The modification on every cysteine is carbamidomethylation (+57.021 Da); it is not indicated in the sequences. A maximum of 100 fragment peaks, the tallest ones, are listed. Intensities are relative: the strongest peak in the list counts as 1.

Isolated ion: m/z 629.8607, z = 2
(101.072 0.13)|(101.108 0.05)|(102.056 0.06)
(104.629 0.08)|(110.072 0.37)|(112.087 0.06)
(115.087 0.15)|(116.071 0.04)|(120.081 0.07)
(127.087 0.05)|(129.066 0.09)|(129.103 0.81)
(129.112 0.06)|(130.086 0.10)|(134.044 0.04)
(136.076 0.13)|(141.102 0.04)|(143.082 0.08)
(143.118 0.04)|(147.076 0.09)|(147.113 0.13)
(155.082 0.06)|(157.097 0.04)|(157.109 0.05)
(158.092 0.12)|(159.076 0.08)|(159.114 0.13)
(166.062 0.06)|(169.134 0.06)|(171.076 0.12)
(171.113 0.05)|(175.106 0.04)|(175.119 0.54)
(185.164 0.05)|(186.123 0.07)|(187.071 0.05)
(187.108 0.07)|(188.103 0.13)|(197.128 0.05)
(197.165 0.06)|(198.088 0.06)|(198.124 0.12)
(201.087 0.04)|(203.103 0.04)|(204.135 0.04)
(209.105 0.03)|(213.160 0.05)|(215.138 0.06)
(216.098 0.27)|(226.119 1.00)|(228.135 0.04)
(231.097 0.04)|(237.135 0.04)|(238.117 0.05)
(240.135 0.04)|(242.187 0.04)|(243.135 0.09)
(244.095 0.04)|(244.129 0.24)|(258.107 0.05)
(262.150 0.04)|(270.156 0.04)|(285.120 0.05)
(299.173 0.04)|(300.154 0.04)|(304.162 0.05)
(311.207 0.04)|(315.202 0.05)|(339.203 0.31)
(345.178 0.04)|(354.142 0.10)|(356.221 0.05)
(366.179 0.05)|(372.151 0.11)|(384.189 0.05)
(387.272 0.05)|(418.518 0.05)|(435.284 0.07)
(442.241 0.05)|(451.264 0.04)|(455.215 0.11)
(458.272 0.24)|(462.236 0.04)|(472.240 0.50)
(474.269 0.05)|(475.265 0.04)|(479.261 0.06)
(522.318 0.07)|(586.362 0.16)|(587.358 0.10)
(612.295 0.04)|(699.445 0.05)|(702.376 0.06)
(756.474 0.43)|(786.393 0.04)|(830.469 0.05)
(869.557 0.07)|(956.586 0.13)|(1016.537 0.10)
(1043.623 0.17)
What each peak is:
mz,ion
175.119,y1
262.150,y2
458.272,y4
586.362,y5
699.445,y6
756.474,y7
869.557,y8
435.284,y8++
956.586,y9
1043.623,y10
522.318,y10++
216.098,b2
157.109,y1-H2O
158.092,y1-NH3
198.088,b2-H2O
285.120,b3-H2O
372.151,b4-H2O
188.103,a2
345.178,int SSIG
101.108,imm. K
112.087,imm. R-NH3
129.112,imm. R
Likeliest peptide: NTSSIGIKPVSR
Probability correct: 99%
PTMs: none; Precursor mass error: +2.2 ppm; Share of listed intensity explained: 28%; Bonds covered: 9 of 11; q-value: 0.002; Source protein: Isocitrate dehydrogenase [NADP] (icd, A0ABR4RLH2); Position in protein: 194-205; Species: Bordetella bronchiseptica; Precursor neutral mass: 1257.707 Da; Specificity: one end was not made by the enzyme; Residues the ladder does not order: N1-T2, P9-V10

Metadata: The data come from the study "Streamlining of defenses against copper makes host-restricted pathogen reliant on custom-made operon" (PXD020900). Origin (species): Bordetella bronchiseptica. French press lysis; ultracentrifugation into soluble and insoluble fractions; short SDS-PAGE stacking, one gel slice per sample, in-gel trypsin digestion; nanoLC C18 500 mm, 170 min gradient; Q Exactive HCD top-15 DDA. Conditions of this sample: material: cells; medium: Stainer-Scholte medium. The digest was prepared with trypsin. The measurements were made on Q Exactive.